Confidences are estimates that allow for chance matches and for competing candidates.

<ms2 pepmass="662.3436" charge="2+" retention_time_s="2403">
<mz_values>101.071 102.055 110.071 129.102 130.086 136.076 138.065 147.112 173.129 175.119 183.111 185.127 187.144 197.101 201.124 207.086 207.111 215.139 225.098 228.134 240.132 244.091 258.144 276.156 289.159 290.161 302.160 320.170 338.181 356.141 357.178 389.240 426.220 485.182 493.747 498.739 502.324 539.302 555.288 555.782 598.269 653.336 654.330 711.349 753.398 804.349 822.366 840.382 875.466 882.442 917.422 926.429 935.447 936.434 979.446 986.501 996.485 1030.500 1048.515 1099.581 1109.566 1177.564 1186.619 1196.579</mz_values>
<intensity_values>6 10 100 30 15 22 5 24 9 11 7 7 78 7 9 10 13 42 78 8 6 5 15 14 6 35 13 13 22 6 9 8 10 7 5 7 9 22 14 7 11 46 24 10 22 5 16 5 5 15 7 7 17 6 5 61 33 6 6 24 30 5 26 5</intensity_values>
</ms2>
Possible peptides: {"HSLPEEELIEK": 0.50, "HSLPEEELLEK": 0.50}
Fragment ions for the leading candidate: {"imm(H)": 110.071, "b2": 225.098, "y8": 986.501, "precursor-H2O²⁺": 653.336, "y1-H2O": 129.102, "y10": 1186.619, "y1": 147.112, "y9": 1099.581, "b3": 338.181, "b8": 935.447, "b7": 822.366, "y2-H2O": 258.144, "y1-NH3": 130.086, "y2": 276.156, "b3-H2O": 320.170, "internal PEEEL": 598.269, "imm(E)": 102.055, "b2-H2O": 207.086, "y4": 502.324, "internal SL-CO": 173.129, "internal SL": 201.124, "y3": 389.240, "b8-H2O": 917.422, "internal SL-H2O": 183.111, "a2": 197.101, "b9": 1048.515, "y8²⁺": 493.747, "b7-H2O": 804.349, "b10": 1177.564}

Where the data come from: This sample is of Maribacter sp. MAR_2009_72 origin. Cells pelleted, bead-beating lysis, short SDS-PAGE run, in-gel trypsin digestion, C18 desalting; EASY-nLC 1200 with self-packed C18 column, 85 min gradient, Q Exactive HF data-dependent top 15 acquisition, label-free quantification. Sample details: strain: MAR_2009_72 (DSM 29384); material: cells; medium: HaHa_100V with 0.3 g/L casamino acids; treatment: galactose; dose: 2 g/L; time: harvest at OD600 0.25. The protease used was trypsin. The mass spectrometer used was Q Exactive HF, with HCD as the fragmentation method.